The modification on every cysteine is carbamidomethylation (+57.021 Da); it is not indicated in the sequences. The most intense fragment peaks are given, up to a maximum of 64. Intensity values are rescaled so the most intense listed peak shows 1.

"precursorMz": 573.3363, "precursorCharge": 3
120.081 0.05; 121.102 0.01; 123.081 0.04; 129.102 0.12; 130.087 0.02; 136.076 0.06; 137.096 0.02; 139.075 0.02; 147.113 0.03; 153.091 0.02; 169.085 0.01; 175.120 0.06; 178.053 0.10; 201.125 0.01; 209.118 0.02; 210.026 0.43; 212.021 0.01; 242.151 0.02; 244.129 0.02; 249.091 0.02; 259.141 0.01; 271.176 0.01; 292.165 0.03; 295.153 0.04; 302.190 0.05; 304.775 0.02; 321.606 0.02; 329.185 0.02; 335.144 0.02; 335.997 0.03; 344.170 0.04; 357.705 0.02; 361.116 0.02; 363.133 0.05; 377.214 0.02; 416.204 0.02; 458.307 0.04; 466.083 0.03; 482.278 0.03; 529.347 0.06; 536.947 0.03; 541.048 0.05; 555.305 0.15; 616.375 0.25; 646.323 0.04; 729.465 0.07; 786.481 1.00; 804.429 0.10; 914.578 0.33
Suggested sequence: KDGVGALYKGLSAGLLR, almost certain, 99%
Mods: none; Molecular formula: C77H132N22O22; Monoisotopic mass: 1716.9887 Da; Intensity explained: 56%; Bonds covered: 8 of 16; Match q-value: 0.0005; From protein: Mitochondrial substrate carrier protein (CHLRE_16g672650v5, A0A2K3CVN0); Precursor neutral mass: 1716.987 Da; Residues whose order the peaks leave open: K1-D2, G3-Y8, G14-L16
Identified fragments: y8 (786.481); y9 (914.578); y6 (616.375); b8 (804.429); y7 (729.465); y1 (175.120); y5 (529.347); immonium Y (136.076); y4 (458.307); int(YK) (292.165); int(GAL) (242.151); b2 (244.129); y2-17 (271.176); int(LS) (201.125)

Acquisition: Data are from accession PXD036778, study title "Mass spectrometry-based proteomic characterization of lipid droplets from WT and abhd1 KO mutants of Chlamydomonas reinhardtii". The origin of the sample is Chlamydomonas reinhardtii. Lipid droplets isolated by sucrose gradient flotation from French-press lysed N-starved cells, detergent and salt washed, trypsin digested, nanoLC-MS/MS on Q Exactive HF, label-free. The proteins underwent trypsin digestion. The data come from Q Exactive HF.